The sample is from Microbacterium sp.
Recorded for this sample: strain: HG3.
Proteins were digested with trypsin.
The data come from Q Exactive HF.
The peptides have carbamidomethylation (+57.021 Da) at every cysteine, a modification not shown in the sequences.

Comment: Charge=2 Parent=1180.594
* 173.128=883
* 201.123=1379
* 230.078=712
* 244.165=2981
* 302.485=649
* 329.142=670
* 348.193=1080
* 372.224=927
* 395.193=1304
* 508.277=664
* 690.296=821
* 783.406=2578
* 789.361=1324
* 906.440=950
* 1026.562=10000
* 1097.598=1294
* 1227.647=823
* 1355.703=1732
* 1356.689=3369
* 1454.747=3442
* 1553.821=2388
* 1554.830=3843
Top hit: TVFMDGGVVVEEAPPAELFGAPK, 90%
Modified residues: none | Molecular formula: C108H166N24O33S | Intensity explained: 78% | Bond coverage: 8 of 22 | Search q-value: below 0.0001
Peak identities:
  1026.562 y10+
  1554.830 y15+ isotope
  1454.747 y14+
  244.165 y2+
  1553.821 y15+
  201.123 b2+
  789.361 b8-H2O+
  395.193 int EAPP
  1097.598 y11+
  348.193 b3+
  906.440 b9+
  372.224 y4+
  173.128 a2+
  690.296 b7-H2O+
  230.078 int DGG
  508.277 int PPAEL